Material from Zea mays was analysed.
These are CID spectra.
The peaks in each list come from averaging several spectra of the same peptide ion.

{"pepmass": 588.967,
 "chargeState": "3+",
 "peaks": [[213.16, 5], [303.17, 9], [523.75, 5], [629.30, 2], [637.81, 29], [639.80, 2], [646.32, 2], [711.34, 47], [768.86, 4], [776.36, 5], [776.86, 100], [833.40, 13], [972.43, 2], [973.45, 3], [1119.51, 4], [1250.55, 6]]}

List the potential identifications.
VIMFVENRPFNDQR (confidence 98%)

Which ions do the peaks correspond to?
213.16 is b2, 303.17 is y2, 523.75 is y8++, 629.30 is y10-NH3++, 637.81 is y10++, 711.34 is y11++, 776.36 is y6, 776.86 is y12++

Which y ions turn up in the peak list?
y2, y6, y8, y10, y11 and y12.